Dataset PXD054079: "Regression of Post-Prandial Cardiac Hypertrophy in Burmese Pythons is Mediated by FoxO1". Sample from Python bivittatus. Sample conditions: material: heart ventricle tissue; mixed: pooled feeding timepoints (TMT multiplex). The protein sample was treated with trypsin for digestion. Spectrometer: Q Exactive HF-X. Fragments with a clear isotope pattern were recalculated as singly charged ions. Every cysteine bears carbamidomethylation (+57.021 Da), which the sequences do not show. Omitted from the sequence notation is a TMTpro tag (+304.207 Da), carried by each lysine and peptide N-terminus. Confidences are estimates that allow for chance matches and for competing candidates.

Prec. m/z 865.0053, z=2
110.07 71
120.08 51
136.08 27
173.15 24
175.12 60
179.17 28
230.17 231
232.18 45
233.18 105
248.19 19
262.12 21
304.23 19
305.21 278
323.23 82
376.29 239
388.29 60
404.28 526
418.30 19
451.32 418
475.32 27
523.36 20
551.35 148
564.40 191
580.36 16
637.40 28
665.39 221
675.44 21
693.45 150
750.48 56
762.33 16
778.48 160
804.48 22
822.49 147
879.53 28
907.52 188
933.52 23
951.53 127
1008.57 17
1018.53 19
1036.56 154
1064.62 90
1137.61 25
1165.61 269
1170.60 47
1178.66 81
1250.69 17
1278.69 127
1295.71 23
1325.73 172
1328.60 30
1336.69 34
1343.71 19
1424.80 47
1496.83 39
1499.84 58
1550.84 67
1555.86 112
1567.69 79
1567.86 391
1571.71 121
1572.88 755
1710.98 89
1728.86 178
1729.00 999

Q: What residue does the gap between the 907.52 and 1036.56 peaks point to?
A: The gap equals 129.04 and corresponds to glutamate (E), which has a residue mass of 129.04.

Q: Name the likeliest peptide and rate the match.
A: VFNLEEELK
Probability correct: 0.99

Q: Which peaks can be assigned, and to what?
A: {"prec": 1729.00, "b1": 404.28, "y1": 451.32, "intact tag": 305.21, "b7": 1165.61, "a1": 376.29, "b3": 665.39, "y2": 564.40, "b5": 907.52, "y8": 1325.73, "b4": 778.48, "b6": 1036.56, "y3": 693.45, "b2": 551.35, "y4": 822.49, "y5": 951.53, "b8": 1278.69, "y6": 1064.62, "y7": 1178.66, "a4": 750.48, "imm(F)": 120.08, "a5": 879.53, "a3": 637.40, "a7": 1137.61, "y5-H2O": 933.52, "y4-H2O": 804.48, "y3-H2O": 675.44, "int(FN)": 262.12, "a2": 523.36, "a6": 1008.57, "a8": 1250.69}

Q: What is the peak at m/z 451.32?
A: Ion y1 is the peak at m/z 451.32: the last residue (K), charge 1+.

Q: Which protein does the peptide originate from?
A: Rho-associated protein kinase 2-like (LOC103067213, A0A9F2WJF1), residues 168 to 176.

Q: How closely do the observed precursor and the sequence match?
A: Referenced to the computed m/z of 865.0050, the error is +0.3 ppm.

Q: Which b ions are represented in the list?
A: b1, b2, b3, b4, b5, b6, b7 and b8.